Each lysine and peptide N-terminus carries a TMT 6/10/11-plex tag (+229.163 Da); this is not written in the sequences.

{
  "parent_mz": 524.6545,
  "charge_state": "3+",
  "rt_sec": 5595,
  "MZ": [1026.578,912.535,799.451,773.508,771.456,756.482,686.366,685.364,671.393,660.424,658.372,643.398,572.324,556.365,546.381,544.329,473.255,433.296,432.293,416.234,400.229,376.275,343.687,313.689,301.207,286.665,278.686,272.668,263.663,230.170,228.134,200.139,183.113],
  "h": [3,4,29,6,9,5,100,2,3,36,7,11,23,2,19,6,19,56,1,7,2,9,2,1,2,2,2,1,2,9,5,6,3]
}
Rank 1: ADGVNILNLGK
Conf.: 99%
Theoretical neutral mass: 1570.9448 Da
Bond coverage: 10 of 10
Residues the ladder does not order: none
Peak assignments:
376.275  y1
433.296  y2
546.381  y3
660.424  y4
773.508  y5
301.207  b1
416.234  b2
473.255  b3
572.324  b4
686.366  b5
799.451  b6
912.535  b7
1026.578  b8
643.398  y4-NH3
756.482  y5-NH3
544.329  a4
658.372  a5
771.456  a6
200.139  int NI-CO
228.134  int NI
230.170  intact tag

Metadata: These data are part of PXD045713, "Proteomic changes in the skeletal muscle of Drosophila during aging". organism=Drosophila melanogaster. Experimental condition: run type: fraction series; strain: w1118; material: thorax (skeletal muscle), male; mixed conditions: age 1 week and 8 weeks; fraction: 2. Digested with trypsin. Recorded with HCD fragmentation (instrument: Orbitrap Fusion).